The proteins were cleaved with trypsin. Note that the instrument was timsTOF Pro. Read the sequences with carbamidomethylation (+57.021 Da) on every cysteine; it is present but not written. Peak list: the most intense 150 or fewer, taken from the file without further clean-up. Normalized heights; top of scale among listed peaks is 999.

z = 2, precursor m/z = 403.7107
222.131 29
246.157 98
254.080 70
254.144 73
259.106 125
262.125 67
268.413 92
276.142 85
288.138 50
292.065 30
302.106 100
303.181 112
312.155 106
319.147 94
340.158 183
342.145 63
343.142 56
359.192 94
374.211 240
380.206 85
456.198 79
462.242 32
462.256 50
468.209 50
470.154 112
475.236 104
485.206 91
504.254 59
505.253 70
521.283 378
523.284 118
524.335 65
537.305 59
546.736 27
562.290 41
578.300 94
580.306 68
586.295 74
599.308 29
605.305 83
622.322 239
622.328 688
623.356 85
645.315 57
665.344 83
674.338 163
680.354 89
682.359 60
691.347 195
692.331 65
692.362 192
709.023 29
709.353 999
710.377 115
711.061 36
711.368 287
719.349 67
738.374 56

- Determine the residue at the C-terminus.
  It is arginine (R).

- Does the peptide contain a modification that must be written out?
  The answer is no.

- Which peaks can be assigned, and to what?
  246.157 y(2) +AR, 374.211 y(3) +Q, 521.283 y(4) +F, 622.328 y(5) +T, 709.353 y(6) +S, 504.254 y(4)-NH3, 605.305 y(5)-NH3, 691.347 y(6)-H2O, 692.331 y(6)-NH3

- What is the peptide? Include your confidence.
  - PSTFQAR: confident

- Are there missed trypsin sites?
  The peptide contains none.

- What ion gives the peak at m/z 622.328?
  For m/z 622.328, the assignment is y(5): the last 5 residues (TFQAR), charge 1+.

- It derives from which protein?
  Multidrug resistance protein A, efflux pump (CCNA_03830, A0A0H3CCL9), residues 83 to 89.

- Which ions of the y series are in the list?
  y2, y3, y4, y5 and y6.